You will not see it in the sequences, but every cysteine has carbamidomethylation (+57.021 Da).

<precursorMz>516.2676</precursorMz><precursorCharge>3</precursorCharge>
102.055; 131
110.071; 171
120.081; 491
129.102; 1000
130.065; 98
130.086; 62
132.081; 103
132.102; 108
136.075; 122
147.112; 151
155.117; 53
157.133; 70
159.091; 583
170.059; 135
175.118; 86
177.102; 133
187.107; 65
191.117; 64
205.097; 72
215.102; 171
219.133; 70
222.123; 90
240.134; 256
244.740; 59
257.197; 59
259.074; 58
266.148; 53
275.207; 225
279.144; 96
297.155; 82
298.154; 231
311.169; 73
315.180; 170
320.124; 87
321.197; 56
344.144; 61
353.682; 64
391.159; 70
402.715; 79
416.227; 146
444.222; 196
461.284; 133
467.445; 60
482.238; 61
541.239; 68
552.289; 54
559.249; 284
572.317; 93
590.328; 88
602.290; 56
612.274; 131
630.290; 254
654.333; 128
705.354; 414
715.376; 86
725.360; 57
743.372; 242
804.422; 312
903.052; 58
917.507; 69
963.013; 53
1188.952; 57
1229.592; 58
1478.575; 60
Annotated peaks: y1+ +K = 147.112, y2+ +K = 275.207, y3+ +W = 461.284, y4+ +E = 590.328, y5+ +D = 705.354, y6+ +V = 804.422, y6++ = 402.715, y7+ +L = 917.507, y9++ +DA = 552.289, y11++ +GF = 654.333, b2+ +[-17.0265]-QK = 240.134, b3+ +G = 297.155, b4+ +F = 444.222, b5+ +D = 559.249, b6+ +A = 630.290, b7+ +L = 743.372, y1-H2O+ = 129.102, y1-NH3+ = 130.086, y2-H2O+ = 257.197, y4-H2O+ = 572.317, b2-H2O+ = 222.123, b3-H2O+ = 279.144, b5-H2O+ = 541.239, b6-H2O+ = 612.274, b7-H2O+ = 725.360, a4+ = 416.227, a6+ = 602.290, a7+ = 715.376, int(GF-CO) = 177.102, int(VD-CO) = 187.107, int(GF) = 205.097, int(VD) = 215.102, int(WK) = 315.180, int(GFD) = 320.124, int(VDE) = 344.144, int(GFDA) = 391.159, imm E = 102.055, imm F = 120.081, imm W = 159.091
ID: [-17.0265]-QKGFDALVDEWKK
Probability: 99%
Other candidates: none
Modifications: cyclisation to pyroglutamate on the N-terminus; Calculated mass: 1545.7827 Da; Intensity explained: 77%; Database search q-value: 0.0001; Observed mass: 1545.781 Da

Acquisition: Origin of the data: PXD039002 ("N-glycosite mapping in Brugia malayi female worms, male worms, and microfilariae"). Sample from Brugia malayi. Recorded for this sample: material: whole worms; time: adult male; treatment: PNGase F deglycosylation in 18O water; extract: total tryptic peptides (no enrichment). Protein digestion was performed with trypsin. Measured on Q Exactive.